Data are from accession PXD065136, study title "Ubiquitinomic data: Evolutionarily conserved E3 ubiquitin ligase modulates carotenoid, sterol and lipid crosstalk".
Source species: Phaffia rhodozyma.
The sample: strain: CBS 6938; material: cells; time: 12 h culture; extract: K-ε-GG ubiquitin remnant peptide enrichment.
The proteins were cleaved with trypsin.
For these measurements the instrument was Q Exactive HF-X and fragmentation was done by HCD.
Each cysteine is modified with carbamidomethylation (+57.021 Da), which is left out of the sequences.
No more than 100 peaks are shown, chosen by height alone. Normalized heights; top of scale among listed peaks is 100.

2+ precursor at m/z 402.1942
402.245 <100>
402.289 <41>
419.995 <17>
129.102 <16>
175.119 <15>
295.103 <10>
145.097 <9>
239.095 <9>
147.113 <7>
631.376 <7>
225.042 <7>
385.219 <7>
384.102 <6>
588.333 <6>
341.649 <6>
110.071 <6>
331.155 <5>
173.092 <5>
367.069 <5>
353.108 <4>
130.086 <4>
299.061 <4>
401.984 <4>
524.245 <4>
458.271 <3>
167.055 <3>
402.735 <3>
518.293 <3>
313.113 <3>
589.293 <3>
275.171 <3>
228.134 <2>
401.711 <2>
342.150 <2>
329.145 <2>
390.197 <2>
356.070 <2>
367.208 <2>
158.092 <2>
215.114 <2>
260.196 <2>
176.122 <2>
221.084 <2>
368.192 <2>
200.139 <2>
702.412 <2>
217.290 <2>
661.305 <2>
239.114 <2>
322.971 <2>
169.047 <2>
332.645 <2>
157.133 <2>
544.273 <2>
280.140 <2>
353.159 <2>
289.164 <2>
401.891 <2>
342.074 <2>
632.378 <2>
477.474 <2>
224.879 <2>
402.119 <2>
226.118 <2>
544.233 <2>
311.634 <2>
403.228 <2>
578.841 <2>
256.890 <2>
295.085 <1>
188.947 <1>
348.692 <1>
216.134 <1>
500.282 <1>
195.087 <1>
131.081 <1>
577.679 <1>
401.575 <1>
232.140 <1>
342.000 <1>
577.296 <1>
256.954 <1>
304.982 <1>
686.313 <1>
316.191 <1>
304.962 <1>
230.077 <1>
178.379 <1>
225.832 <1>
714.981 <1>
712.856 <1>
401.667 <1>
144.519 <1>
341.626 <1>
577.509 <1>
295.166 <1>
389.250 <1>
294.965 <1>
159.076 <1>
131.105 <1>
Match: AAHYEGR
Assignment confidence: 0.90
Formula: C34H50N12O11 | Theoretical neutral mass: 802.3722 Da | Precursor error: +2.0 ppm | Explained intensity: 9% | Bond coverage: 4 of 6 | Species: Phaffia rhodozyma | Neutral mass: 802.374 Da | Stretches of unproven order: Y4-E5
Identified fragments:
y1 175.119
y2 232.140
y4 524.245
y5 661.305
y5^2+ 331.155
b3 280.140
y1-NH3 158.092
y2-NH3 215.114
immonium H 110.071
y1 iso1 176.122